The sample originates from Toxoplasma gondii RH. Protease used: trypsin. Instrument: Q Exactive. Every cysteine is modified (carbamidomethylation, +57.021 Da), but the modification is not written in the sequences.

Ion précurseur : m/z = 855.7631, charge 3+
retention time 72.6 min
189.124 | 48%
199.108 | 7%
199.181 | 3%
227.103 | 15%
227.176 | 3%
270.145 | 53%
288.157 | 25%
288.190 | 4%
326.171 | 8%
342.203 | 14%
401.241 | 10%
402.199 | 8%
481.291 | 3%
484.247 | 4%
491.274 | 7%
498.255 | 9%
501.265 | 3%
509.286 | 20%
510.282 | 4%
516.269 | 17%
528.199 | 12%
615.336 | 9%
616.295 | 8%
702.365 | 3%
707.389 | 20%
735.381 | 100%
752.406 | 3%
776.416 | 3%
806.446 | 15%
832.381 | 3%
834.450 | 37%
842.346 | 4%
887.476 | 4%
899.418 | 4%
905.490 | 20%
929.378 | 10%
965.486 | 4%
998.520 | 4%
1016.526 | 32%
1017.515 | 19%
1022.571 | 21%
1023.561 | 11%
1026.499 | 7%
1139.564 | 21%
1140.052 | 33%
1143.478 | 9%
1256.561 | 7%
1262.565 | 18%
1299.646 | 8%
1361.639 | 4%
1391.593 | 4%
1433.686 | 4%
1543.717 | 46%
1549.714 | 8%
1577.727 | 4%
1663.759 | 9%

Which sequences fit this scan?
* SSLLDVSGKEPADEDPRAPSPEVAV | secure

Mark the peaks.
189.12: y2
199.11: int EP-CO
199.18: int LL-CO
227.10: int EP
227.18: int LL
270.15: b3-H2O
288.16: b3
288.19: y3
326.17: int PEV
342.20: int LLD
401.24: b4
402.20: int SGKE
498.26: b5-H2O
509.29: int PRAPS
516.27: b5
615.34: b6
702.37: b7
887.48: b9
998.52: b10-H2O
1016.53: b10
1022.57: y10
1026.50: b20^2
1139.56: b22^2
1299.65: b13
1543.72: b15

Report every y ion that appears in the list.
y2, y3 and y10.